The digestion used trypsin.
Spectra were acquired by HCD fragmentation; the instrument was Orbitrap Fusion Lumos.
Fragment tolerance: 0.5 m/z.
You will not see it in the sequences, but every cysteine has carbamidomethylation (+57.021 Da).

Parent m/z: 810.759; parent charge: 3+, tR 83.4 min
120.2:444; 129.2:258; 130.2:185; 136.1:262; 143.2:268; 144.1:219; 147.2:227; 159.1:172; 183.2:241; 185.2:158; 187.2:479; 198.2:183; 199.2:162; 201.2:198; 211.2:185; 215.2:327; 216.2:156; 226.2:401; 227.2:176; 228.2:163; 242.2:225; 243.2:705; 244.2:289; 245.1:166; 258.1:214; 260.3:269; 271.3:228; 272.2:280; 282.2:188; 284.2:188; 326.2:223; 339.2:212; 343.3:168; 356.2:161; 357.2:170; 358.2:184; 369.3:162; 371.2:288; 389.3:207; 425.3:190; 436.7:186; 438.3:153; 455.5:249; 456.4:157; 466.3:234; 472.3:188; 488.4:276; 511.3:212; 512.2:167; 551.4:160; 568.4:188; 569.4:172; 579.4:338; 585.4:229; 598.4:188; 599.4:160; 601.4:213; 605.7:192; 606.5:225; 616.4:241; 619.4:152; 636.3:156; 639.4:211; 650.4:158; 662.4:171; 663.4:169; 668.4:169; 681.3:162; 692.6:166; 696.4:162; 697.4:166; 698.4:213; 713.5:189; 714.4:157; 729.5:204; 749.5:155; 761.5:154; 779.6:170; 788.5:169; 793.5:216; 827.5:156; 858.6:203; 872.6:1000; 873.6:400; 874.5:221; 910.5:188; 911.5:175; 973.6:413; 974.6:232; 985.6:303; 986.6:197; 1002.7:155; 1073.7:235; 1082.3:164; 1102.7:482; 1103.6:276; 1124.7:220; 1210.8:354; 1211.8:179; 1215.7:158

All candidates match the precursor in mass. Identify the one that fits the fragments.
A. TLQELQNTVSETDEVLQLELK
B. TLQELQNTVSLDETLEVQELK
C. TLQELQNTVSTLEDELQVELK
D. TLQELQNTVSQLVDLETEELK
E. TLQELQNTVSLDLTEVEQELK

It's C: TLQELQNTVSTLEDELQVELK.

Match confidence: very high, 99%
Annotation: 129.2 [y1-H2O], 147.2 [y1], 187.2 [a2], 215.2 [b2], 242.2 [y2-H2O], 243.2 [y2-NH3], 260.3 [y2], 326.2 [b3-NH3], 343.3 [b3], 389.3 [y3], 472.3 [b4], 488.4 [y4], 568.4 [b5-NH3], 585.4 [b5], 598.4 [y5-H2O], 616.4 [y5], 696.4 [b6-NH3], 713.5 [b6], 729.5 [y6], 827.5 [b7], 858.6 [y7], 910.5 [b8-H2O], 973.6 [y8], 974.6 [y8 isotope], 1102.7 [y9], 1103.6 [y9 isotope], 1215.7 [y10 or b11]